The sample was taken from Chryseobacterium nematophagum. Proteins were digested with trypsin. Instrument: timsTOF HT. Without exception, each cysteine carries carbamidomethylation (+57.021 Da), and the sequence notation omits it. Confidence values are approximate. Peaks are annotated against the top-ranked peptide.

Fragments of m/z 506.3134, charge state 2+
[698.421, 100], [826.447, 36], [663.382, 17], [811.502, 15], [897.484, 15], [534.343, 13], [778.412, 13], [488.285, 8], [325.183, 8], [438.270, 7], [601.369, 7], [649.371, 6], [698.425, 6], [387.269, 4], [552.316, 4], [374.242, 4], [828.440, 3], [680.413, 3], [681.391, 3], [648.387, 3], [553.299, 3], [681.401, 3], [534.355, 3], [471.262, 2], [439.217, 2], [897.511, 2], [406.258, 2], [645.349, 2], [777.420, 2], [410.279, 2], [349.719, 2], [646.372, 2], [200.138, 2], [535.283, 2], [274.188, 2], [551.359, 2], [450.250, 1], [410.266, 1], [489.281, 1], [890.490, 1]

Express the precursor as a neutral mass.
1010.612 Da. Working: subtract the proton mass 1.00728 from the m/z, then multiply by 2.

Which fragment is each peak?
y3	374.242
y4	488.285
y5	601.369
y6	698.421
y6^2	349.719
y7	811.502
y7^2	406.258
y4-NH3	471.262
y6-NH3	681.391
internal IPIN	438.270
internal PININ	552.316

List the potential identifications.
SLIPININK 99%
Further peaks fit a co-eluting peptide: LAYEFIVR, charge 2, m/z 505.79; its peaks: y2 274.188, y4 534.343, y5 663.382, y6 826.447, y7 897.484